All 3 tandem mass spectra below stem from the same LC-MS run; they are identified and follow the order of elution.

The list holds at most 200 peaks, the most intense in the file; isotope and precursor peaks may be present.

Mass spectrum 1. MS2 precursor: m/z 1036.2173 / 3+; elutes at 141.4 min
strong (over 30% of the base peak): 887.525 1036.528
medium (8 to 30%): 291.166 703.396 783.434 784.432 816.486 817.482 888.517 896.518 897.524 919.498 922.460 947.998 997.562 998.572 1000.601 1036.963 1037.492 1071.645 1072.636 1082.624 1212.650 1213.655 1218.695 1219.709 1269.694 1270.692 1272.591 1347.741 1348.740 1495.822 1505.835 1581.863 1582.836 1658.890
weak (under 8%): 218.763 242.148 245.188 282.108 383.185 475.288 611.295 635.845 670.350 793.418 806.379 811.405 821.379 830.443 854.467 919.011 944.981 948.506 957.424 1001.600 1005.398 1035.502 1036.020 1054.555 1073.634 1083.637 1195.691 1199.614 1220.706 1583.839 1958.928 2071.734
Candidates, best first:
1) VERDGLILTSQGPGTSFEFALAIVEALSGK isolated at M+1	99%
Mods: none | Molecular formula: C139H225N35O45 | Matched intensity: 41% | Bonds covered: 16 of 29 | Residues the ladder does not order: V1-L6, S10-Q11, P13-T15, S16-F17, V24-E25, A26-L27, S28-K30
Fragment matches: {"291.166": "y3", "475.288": "y5", "670.350": "b6", "703.396": "y7", "783.434": "b7", "784.432": "b7 isotope", "816.486": "y8", "817.482": "y8 isotope", "887.525": "y9", "896.518": "b8", "897.524": "b8 isotope", "997.562": "b9", "998.572": "b9 isotope", "1000.601": "y10", "1001.600": "y10 isotope", "1071.645": "y11", "1212.650": "b11", "1213.655": "b11 isotope", "1218.695": "y12", "1269.694": "b12", "1270.692": "b12 isotope", "1347.741": "y13", "1348.740": "b13-H2O", "1581.863": "y15"}

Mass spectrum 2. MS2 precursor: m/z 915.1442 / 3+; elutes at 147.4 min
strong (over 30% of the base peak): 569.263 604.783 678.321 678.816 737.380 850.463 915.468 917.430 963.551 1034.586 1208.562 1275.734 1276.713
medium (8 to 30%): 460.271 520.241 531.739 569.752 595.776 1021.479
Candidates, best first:
1) QEVNFQEYVAFLGALALIYNEALK	90%
Mods: none | Molecular formula: C129H195N29O37 | Matched intensity: 47% | Bonds covered: 7 of 23 | Residues the ladder does not order: Q1-A10, F11-L12, G13-L15, Y19-N20, E21-K24
Fragment matches: {"460.271": "y4", "520.241": "internal QEYV", "737.380": "y6", "850.463": "y7", "963.551": "y8", "1034.586": "y9", "1208.562": "b10", "1275.734": "y12"}

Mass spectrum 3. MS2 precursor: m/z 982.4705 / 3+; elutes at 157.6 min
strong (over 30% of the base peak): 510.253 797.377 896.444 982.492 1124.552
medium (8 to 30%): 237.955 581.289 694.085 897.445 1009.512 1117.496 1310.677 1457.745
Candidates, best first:
1) VEFDNAVDQVLEEFSVDIVCLAGFMR	90%
Mods: none | Molecular formula: C131H201N31O42S2 | Matched intensity: 67% | Bonds covered: 8 of 25 | Residues the ladder does not order: V1-V10, L11-E13, S15-V16, D17-I18, C20-L21, G23-R26
Fragment matches: {"510.253": "y4", "581.289": "y5", "797.377": "y7", "896.444": "y8", "897.445": "y8 isotope", "1117.496": "b10", "1124.552": "y10", "1310.677": "y12", "1457.745": "y13"}

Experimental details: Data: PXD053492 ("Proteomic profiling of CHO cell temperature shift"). The specimen is from Cricetulus griseus. Conditions of this sample: strain: CHO-K1 (monoclonal antibody producing); material: cells; medium: SFM-II; treatment: 37 °C (no shift). The digestion used trypsin. Fragmentation: HCD; instrument: Orbitrap Eclipse.